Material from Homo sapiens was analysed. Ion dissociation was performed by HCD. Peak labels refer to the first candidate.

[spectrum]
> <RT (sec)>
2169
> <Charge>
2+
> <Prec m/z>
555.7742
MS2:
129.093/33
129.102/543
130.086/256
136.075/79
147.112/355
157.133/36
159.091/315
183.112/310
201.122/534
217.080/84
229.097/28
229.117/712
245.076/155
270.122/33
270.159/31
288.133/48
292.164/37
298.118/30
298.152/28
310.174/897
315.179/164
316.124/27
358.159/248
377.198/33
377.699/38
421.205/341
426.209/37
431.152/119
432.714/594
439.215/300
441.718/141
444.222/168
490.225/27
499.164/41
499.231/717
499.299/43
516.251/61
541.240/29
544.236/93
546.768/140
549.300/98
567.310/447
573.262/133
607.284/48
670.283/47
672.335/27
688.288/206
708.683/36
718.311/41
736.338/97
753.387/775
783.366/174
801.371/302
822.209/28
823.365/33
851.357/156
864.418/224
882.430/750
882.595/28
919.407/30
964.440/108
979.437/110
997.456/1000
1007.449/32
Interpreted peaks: 147.11: y1 +K | 310.17: y2 +Y | 439.22: y3 +E | 567.31: y4 +K | 753.39: y5 +W | 377.20: y5(2+) | 882.43: y6 +E | 441.72: y6(2+) | 997.46: y7 +D | 499.23: y7(2+) | 229.12: b2 +LD | 358.16: b3 +E | 544.24: b4 +W | 672.34: b5 +K | 801.37: b6 +E | 964.44: b7 +Y | 129.10: y1-H2O | 130.09: y1-NH3 | 292.16: y2-H2O | 421.21: y3-H2O | 549.30: y4-H2O | 864.42: y6-H2O | 432.71: y6-H2O(2+) | 490.23: y7-H2O(2+) | 783.37: b6-H2O | 201.12: a2 | 546.77: prec-H2O(2+) | 217.08: internal-DE-CO | 245.08: internal-DE | 315.18: internal-WK | 426.21: internal-EWK-H2O | 431.15: internal-DEW | 444.22: internal-EWK | 573.26: internal-EWKE | 607.28: internal-WKEY | 136.08: Imm-Y | 159.09: Imm-W
Sequence: LDEWKEYK - 0.99
Explained intensity: 87%
Backbone bonds with an ion: 7 of 7
Organism: Homo sapiens
Neutral mass: 1109.534 Da